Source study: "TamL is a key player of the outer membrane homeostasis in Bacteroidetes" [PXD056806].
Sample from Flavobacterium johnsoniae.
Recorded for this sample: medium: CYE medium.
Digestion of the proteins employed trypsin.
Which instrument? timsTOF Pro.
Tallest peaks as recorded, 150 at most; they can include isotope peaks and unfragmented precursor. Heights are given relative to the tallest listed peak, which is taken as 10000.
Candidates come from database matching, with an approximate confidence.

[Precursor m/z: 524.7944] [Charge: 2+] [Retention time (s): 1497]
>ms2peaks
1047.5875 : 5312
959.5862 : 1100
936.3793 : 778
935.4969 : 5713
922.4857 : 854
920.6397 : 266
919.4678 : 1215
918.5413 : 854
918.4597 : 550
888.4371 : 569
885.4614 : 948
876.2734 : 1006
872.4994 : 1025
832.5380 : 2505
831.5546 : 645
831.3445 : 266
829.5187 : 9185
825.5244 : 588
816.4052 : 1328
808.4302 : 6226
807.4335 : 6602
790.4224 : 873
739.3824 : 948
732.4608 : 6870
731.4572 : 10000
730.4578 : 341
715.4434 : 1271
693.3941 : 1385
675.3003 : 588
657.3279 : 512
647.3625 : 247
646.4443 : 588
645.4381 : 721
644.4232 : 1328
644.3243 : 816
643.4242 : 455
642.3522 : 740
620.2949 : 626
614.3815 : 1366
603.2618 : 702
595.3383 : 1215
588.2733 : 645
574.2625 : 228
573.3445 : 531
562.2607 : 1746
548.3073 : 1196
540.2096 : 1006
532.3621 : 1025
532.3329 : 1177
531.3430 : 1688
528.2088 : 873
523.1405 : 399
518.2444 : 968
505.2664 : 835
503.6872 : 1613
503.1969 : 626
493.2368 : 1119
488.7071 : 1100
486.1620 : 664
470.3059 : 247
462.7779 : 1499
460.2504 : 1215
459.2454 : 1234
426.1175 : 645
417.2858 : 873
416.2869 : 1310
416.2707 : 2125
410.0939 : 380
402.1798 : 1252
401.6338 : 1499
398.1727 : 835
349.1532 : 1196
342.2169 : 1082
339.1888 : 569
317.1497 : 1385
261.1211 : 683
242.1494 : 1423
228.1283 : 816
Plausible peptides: {"IQNYNVAVK": "95%"}
Molecular formula: C47H77N13O14; Bonds covered: 4 of 8; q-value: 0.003; Taxon: Flavobacterium johnsoniae; Neutral mass: 1047.574 Da
Ions assigned: y4+ = 416.29, y6+ = 693.39, y7+ = 807.43, y8+ = 935.50, b2+ = 242.15, y8-NH3+ = 918.46, y7+ isotope = 808.43